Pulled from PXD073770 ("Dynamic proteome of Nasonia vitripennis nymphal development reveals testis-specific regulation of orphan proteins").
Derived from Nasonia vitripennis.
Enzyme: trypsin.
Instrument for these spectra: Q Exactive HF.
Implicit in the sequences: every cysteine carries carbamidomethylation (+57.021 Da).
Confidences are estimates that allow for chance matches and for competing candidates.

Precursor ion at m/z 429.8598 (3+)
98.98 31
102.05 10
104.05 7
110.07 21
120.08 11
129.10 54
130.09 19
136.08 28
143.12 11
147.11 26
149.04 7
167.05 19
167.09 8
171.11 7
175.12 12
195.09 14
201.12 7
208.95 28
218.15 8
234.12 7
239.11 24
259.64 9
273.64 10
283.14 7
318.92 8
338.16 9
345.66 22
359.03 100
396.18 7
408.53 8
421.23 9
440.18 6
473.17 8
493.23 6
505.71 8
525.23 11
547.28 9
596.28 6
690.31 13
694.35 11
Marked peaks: 102.05 -> immonium E, 104.05 -> immonium M, 110.07 -> immonium H, 129.10 -> y1-H2O, 130.09 -> y1-NH3, 147.11 -> y1, 239.11 -> b2, 273.64 -> b5(2+), 338.16 -> b6(2+), 396.18 -> y10(3+), 408.53 -> p-CH4SO(3+), 440.18 -> y7(2+), 493.23 -> y9-CH4SO(2+), 505.71 -> b9(2+), 525.23 -> y9(2+)
Suggested sequence: THLGHEM(+15.99)MGMK - 45%; alternatively THLGHEMM(+15.99)GMK - 45%; alternatively THLGHEMMGM(+15.99)K - 5%
The doubt is over which residue is modified.
Protein: Uncharacterized protein (A0A7M7TCF4) | Position in protein: 197-207